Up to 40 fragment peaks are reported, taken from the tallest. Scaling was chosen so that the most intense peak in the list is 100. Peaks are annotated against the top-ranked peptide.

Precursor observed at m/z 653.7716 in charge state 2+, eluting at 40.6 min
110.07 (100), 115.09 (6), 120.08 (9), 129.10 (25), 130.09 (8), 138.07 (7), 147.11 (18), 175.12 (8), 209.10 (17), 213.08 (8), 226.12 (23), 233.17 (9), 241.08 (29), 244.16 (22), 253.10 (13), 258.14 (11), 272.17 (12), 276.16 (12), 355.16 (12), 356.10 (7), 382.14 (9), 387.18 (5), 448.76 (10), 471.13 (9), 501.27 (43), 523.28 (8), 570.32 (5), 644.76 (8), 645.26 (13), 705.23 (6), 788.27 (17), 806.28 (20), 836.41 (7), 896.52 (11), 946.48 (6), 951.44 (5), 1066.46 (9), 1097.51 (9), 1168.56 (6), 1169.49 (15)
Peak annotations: imm. H 110.07, imm. F 120.08, y1-H2O 129.10, y1-NH3 130.09, y1 147.11, a2 213.08, int(PQ) 226.12, b2 241.08, y2-H2O 258.14, y2 276.16, int(PQE) 355.16, b3 356.10, y3-NH3 387.18, b4 471.13, y4 501.27, precursor-H2O^2+ 644.76, precursor-NH3^2+ 645.26, b6 705.23, b7-H2O 788.27, b7 806.28, y7 836.41, y8 951.44, y9 1066.46, y10 1169.49
Assignment: HCDDSFTPQEK
Probability correct: 0.99
PTMs: none | Elemental formula: C54H79N15O21S | Calculated mass: 1305.5296 Da | Mass error: -0.7 ppm | Share of listed intensity explained: 73% | Cleavages seen: 8 of 10 | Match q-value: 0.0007 | Protein match: Oxygen-dependent coproporphyrinogen-III oxidase, mitochondrial (CPOX, P36551) | Protein's organism: Homo sapiens | Order not shown by the fragments: S5-F6, P8-Q9

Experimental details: The study covers Homo sapiens and Mus musculus. The peptides result from digestion with trypsin. Instrument: Q Exactive.